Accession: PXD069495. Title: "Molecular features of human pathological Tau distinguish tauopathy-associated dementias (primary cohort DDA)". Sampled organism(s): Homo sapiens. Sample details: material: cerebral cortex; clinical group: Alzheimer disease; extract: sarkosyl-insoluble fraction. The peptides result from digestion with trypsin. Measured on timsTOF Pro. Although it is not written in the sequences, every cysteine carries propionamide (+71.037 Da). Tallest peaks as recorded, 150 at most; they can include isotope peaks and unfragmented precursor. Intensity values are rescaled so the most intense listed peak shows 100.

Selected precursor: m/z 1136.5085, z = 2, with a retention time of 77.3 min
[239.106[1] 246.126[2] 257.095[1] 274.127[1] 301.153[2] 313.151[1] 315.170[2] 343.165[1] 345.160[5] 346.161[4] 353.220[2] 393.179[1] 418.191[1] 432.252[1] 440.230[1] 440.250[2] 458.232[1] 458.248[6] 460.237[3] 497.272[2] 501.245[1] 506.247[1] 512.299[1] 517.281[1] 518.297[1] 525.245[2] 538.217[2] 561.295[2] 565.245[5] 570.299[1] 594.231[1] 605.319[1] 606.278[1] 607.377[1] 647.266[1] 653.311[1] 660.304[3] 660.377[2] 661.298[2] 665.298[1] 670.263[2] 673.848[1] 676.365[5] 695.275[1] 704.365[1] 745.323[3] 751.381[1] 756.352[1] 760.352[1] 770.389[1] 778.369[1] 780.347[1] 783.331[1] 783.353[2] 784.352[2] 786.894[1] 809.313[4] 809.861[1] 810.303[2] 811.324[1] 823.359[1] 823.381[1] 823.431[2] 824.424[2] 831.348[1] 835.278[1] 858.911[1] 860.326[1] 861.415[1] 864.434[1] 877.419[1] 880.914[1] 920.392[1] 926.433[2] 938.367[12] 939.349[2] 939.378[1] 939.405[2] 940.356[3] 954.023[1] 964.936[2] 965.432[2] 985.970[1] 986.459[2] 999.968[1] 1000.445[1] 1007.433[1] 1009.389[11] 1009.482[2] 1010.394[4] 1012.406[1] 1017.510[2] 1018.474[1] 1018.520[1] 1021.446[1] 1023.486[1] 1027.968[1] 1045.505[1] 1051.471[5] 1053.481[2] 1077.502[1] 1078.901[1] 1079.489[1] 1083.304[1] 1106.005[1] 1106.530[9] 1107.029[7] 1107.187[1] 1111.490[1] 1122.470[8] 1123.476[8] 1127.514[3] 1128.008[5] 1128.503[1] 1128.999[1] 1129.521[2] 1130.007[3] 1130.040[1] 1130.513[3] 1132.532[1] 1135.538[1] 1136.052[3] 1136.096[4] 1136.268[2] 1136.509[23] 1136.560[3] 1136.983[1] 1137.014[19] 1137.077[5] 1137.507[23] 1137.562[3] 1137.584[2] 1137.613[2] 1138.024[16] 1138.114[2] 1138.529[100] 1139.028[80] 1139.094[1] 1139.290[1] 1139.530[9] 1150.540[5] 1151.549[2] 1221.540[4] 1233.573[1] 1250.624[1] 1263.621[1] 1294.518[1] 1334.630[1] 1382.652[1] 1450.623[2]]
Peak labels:
y4	565.245
y6 +DE	809.313
y7 +E	938.367
y8 +A	1009.389
y9 +L	1122.470
y10 +V	1221.540
y11 +L	1334.630
y17(2+)	999.968
b2 +CV	274.127
b3 +A	345.160
b4 +L	458.248
b6 +SD	660.304
b7 +Y	823.359
b9 +DL	1051.471
b10 +V	1150.540
b11 +L	1263.621
y4-64	501.245
b4-18	440.230
b8-18	920.392
b10-18	1132.532
a2	246.126
a9	1023.486
parent-18(2+)	1127.514
parent-17(2+)	1128.008
parent(2+)	1136.509
y7 13C	939.378
y8 13C	1010.394
y9 13C	1123.476
parent-17(2+) 13C	1128.503
parent-17(2+) 13C2	1128.999
parent(2+) 13C	1137.014
parent(2+) 13C2	1137.507
b10 13C	1151.549
Leading candidate: CVALSDYDLVLAEDEEM(+15.99)NR, firm
Modified residues: oxidation on M17
Chemical formula: C94H150N24O37S2
Precursor mass error: -0.5 ppm
Explained intensity: 30%
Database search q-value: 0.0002
Peptide ends: one end was not made by the enzyme
Residues the ladder does not order: C1-V2, S5-D6, D14-E15, E16-R19